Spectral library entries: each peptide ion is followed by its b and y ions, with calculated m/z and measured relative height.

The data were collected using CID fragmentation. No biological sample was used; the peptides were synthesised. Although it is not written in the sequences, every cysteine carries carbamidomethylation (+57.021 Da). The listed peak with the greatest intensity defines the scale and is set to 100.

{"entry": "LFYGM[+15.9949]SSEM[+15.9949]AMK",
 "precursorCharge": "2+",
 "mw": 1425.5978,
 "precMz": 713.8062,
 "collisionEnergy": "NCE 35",
 "peaks": [[261.1598,11,"b2"],[278.1533,2,"y2"],[349.1904,2,"y3"],[424.2231,4,"b3"],[473.6876,4,"y8 2+"],[481.2445,4,"b4"],[496.2258,9,"y4"],[502.1983,1,"y9 2+"],[583.7300,100,"y10 2+"],[625.2684,7,"y5"],[628.2800,11,"b5"],[657.2642,15,"y11 2+"],[799.3325,21,"y7"],[802.3440,2,"b7"],[931.3866,3,"b8"],[946.3679,10,"y8"],[1003.3893,43,"y9"],[1078.4220,3,"b9"],[1149.4591,3,"b10"],[1166.4526,39,"y10"],[1280.4996,11,"b11"]]}

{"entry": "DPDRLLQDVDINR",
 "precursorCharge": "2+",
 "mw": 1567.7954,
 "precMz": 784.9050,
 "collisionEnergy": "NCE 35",
 "peaks": [[402.2459,5,"y3"],[616.3413,6,"y5"],[621.3517,8,"y10 2+"],[678.8651,2,"y11 2+"],[727.3915,100,"y12 2+"],[838.4418,3,"b7"],[953.4687,4,"b8"],[1052.5371,3,"b9"],[1167.5641,3,"b10"]]}

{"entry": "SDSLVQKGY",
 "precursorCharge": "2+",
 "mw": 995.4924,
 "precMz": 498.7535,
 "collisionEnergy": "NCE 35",
 "peaks": [[182.0812,29,"y1"],[203.0663,20,"b2"],[239.1026,24,"y2"],[290.0983,18,"b3"],[367.1976,37,"y3"],[397.7240,14,"y7 2+"],[403.1823,26,"b4"],[408.2165,15,"b8 2+"],[502.2508,2,"b5"],[594.3246,100,"y5"],[630.3093,15,"b6"],[707.4086,20,"y6"],[758.4043,19,"b7"],[794.4407,44,"y7"],[815.4258,55,"b8"]]}

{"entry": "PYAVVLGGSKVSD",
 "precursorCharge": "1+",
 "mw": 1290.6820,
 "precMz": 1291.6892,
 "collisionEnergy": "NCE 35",
 "peaks": [[431.2289,7,"b4"],[530.2973,10,"b5"],[592.2937,2,"y6"],[643.3813,13,"b6"],[649.3151,13,"y7"],[700.4028,7,"b7"],[757.4243,7,"b8"],[762.3992,21,"y8"],[844.4564,14,"b9"],[861.4677,11,"y9"],[960.5360,6,"y10"],[972.5513,45,"b10"],[1031.5731,7,"y11"],[1071.6198,100,"b11"],[1158.6517,44,"b12"],[1194.6365,3,"y12"]]}

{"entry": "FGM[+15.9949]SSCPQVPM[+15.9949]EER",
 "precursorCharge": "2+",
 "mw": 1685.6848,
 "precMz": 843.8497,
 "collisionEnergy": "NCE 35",
 "peaks": [[304.1616,1,"y2"],[352.1326,1,"b3"],[433.2041,3,"y3"],[439.1646,3,"b4"],[526.1966,3,"b5"],[580.2396,3,"y4"],[581.2550,3,"y9 2+"],[624.7710,2,"y10 2+"],[668.2870,8,"y11 2+"],[677.2923,100,"y5"],[686.2272,9,"b6"],[741.8047,4,"y12 2+"],[770.3154,5,"y13 2+"],[776.3607,9,"y6"],[783.2800,3,"b7"],[904.4193,2,"y7"],[911.3386,5,"b8"],[1001.4720,42,"y8"],[1010.4070,53,"b9"],[1107.4598,1,"b10"],[1161.5027,9,"y9"],[1248.5348,4,"y10"],[1254.4952,1,"b11"],[1335.5668,3,"y11"],[1383.5377,2,"b12"],[1512.5803,3,"b13"]]}

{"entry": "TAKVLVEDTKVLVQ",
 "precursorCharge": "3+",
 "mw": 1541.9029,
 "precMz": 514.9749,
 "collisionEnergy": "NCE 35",
 "peaks": [[147.0764,3,"y1"],[200.6314,3,"b4 2+"],[246.1448,9,"y2"],[301.1870,1,"b3"],[306.7076,2,"b6 2+"],[344.2236,2,"y6 2+"],[359.2289,2,"y3"],[371.2289,7,"b7 2+"],[400.2554,6,"b4"],[401.7371,6,"y7 2+"],[428.7424,7,"b8 2+"],[458.2973,8,"y4"],[466.2584,7,"y8 2+"],[479.2662,17,"b9 2+"],[543.3137,4,"b10 2+"],[572.3346,2,"y10 2+"],[586.3923,6,"y5"],[592.8479,6,"b11 2+"],[612.4079,13,"b6"],[621.8688,2,"y11 2+"],[649.3900,52,"b12 2+"],[685.9163,10,"y12 2+"],[687.4399,9,"y6"],[698.9241,100,"b13 2+"],[721.4349,1,"y13 2+"],[741.4505,6,"b7"],[802.4669,7,"y7"],[856.4775,1,"b8"],[931.5095,1,"y8"],[957.5251,2,"b9"]]}

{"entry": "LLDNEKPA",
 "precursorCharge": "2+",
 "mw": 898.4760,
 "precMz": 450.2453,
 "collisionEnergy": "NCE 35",
 "peaks": [[187.1077,15,"y2"],[227.1754,29,"b2"],[279.6477,1,"y5 2+"],[315.2027,6,"y3"],[342.2024,7,"b3"],[357.1951,3,"b6 2+"],[393.7032,7,"y7 2+"],[405.7214,8,"b7 2+"],[444.2453,29,"y4"],[558.2882,10,"y5"],[585.2878,8,"b5"],[673.3151,100,"y6"],[713.3828,14,"b6"],[786.3992,7,"y7"]]}

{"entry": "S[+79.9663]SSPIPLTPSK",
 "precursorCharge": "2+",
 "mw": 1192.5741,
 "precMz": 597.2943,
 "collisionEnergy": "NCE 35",
 "peaks": [[234.1448,2,"y2"],[255.0377,9,"b2"],[331.1976,26,"y3"],[342.0697,13,"b3"],[426.7631,6,"y8 2+"],[432.2453,21,"y4"],[439.1225,2,"b4"],[470.2791,9,"y9 2+"],[545.3293,2,"y5"],[552.2065,52,"b5"],[642.3821,100,"y6"],[755.4662,1,"y7"],[762.3433,14,"b7"],[852.5189,40,"y8"],[863.3911,17,"b8"],[939.5510,3,"y9"]]}

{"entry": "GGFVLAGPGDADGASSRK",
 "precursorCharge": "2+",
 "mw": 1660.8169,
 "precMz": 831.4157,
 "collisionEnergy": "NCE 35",
 "peaks": [[262.1186,3,"b3"],[361.1870,10,"b4"],[390.2459,2,"y3"],[474.2711,8,"b5"],[477.2780,8,"y4"],[530.7545,3,"y11 2+"],[545.3082,17,"b6"],[548.3151,1,"y5"],[559.2653,7,"y12 2+"],[594.7838,11,"y13 2+"],[602.3297,11,"b7"],[605.3365,53,"y6"],[651.3259,15,"y14 2+"],[699.3824,2,"b8"],[700.8600,8,"y15 2+"],[720.3635,6,"y7"],[756.4039,2,"b9"],[758.3630,1,"b17 2+"],[774.3943,5,"y16 2+"],[791.4006,45,"y8"],[871.4308,10,"b10"],[906.4276,5,"y9"],[942.4680,4,"b11"],[963.4490,4,"y10"],[1057.4949,20,"b12"],[1060.5018,61,"y11"],[1117.5232,100,"y12"],[1185.5535,1,"b14"],[1188.5603,54,"y13"],[1301.6444,19,"y14"],[1400.7129,1,"y15"],[1515.7186,2,"b17"]]}

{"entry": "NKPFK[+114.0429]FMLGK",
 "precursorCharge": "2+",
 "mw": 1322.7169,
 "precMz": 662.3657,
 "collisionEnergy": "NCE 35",
 "peaks": [[204.1343,4,"y2"],[243.1452,13,"b2"],[317.2183,3,"y3"],[365.2057,2,"b5 2+"],[448.2588,4,"y4"],[487.2664,4,"b4"],[541.2968,36,"y8 2+"],[560.8022,1,"b8 2+"],[589.3130,3,"b9 2+"],[595.3272,9,"y5"],[605.3443,30,"y9 2+"],[729.4042,3,"b5"],[837.4651,3,"y6"],[876.4727,4,"b6"],[984.5335,5,"y7"],[1007.5131,4,"b7"],[1081.5863,100,"y8"],[1120.5972,7,"b8"],[1177.6187,3,"b9"]]}

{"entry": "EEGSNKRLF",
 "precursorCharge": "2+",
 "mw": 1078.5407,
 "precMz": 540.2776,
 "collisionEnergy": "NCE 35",
 "peaks": [[411.2350,100,"y7 2+"],[435.2714,40,"y3"],[457.7382,33,"b8 2+"],[475.7563,60,"y8 2+"],[563.3664,13,"y4"],[677.4093,7,"y5"],[821.4628,20,"y7"]]}

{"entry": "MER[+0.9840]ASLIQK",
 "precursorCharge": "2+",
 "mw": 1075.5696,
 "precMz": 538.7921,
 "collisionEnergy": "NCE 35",
 "peaks": [[245.1099,3,"b4 2+"],[261.0904,42,"b2"],[275.1714,14,"y2"],[288.6259,4,"b5 2+"],[294.6894,2,"y5 2+"],[330.2080,2,"y6 2+"],[345.1680,1,"b6 2+"],[388.2554,13,"y3"],[401.7100,7,"b7 2+"],[408.7505,31,"y7 2+"],[418.1755,30,"b3"],[465.7393,2,"b8 2+"],[473.2718,14,"y8 2+"],[489.2126,22,"b4"],[501.3395,18,"y4"],[576.2446,4,"b5"],[588.3715,45,"y5"],[659.4086,100,"y6"],[689.3287,7,"b6"],[802.4128,11,"b7"],[816.4938,54,"y7"],[930.4713,14,"b8"],[945.5364,9,"y8"]]}

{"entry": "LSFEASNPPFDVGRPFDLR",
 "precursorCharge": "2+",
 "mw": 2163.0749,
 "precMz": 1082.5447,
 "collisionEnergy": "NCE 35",
 "peaks": [[348.1918,1,"b3"],[403.2299,1,"y3"],[647.3511,10,"y5"],[708.3751,14,"y12 2+"],[749.3464,4,"b7"],[765.3966,3,"y13 2+"],[803.4523,18,"y6"],[808.9126,3,"y14 2+"],[844.4312,22,"y15 2+"],[846.3992,2,"b8"],[860.4737,3,"y7"],[908.9525,1,"y16 2+"],[943.4520,6,"b9"],[959.5421,100,"y8"],[982.4867,2,"y17 2+"],[995.4889,1,"b18 2+"],[1026.0027,2,"y18 2+"],[1074.5691,3,"y9"],[1205.5474,12,"b11"],[1318.6902,1,"y11"],[1415.7430,7,"y12"],[1517.7383,9,"b14"],[1876.8865,87,"b17"],[1989.9705,3,"b18"]]}